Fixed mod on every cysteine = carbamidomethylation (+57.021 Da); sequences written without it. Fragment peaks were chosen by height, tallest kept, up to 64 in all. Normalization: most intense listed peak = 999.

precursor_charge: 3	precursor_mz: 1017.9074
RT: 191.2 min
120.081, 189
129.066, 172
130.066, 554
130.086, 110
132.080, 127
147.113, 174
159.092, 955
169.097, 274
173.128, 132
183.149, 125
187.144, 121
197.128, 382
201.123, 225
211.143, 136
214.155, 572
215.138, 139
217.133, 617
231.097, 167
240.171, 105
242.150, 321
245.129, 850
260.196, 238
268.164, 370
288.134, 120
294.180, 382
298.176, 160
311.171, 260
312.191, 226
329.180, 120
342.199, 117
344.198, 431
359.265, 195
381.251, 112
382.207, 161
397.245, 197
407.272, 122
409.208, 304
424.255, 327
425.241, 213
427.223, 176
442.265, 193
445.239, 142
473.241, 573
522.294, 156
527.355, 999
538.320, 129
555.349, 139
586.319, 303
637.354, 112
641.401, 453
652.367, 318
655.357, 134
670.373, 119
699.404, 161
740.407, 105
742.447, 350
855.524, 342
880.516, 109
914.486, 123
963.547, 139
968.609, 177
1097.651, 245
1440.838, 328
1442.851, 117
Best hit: QISLIDPLTITEWTPFVELLTNPAVLK, probability 0.99
Chemical formula: C144H231N31O41
Calculated mass: 3050.6944 Da
Mass error: +2.0 ppm
Share of listed intensity explained: 83%
Bonds covered: 16 of 26
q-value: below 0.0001
Protein's organism: Proteus mirabilis
What each peak is:
527.355 y5
159.092 immonium W
245.129 internal-PF
217.133 internal-PF-28
473.241 internal-PFVE
214.155 a2
641.401 y6
344.198 internal-PFV
197.128 internal-LT-18
294.180 internal-PLT-18
268.164 internal-PAV
742.447 y7
855.524 y8
1440.838 y13
424.255 b4-18
242.150 b2
652.367 b6-18
586.319 internal-PFVEL
169.097 internal-PA
311.171 b3-18
1097.651 y10
260.196 y2
312.191 internal-PLT
201.123 internal-IS
425.241 b4-17
359.265 y3
442.265 b4
120.081 immonium F
968.609 y9
147.113 y1
231.097 internal-TE
699.404 internal-PFVELL
382.207 internal-NPAV
963.547 b9-18
555.349 b5
215.138 internal-LT
211.143 internal-PL
173.128 internal-IS-28
538.320 b5-17
183.149 internal-PL-28
187.144 internal-LT-28
329.180 b3
288.134 internal-WT
670.373 b6
342.199 internal-LID
381.251 internal-PAVL
130.086 y1-17
880.516 b8

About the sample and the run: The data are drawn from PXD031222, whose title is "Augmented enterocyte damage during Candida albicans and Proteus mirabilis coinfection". Organisms in this study: Candida albicans and Proteus mirabilis HI4320. Experimental condition: strain: HI4320; medium: KBM cell culture medium; treatment: none (unconditioned medium); time: 5 h. The enzyme used for digestion was trypsin. Instrument for these spectra: Q Exactive HF.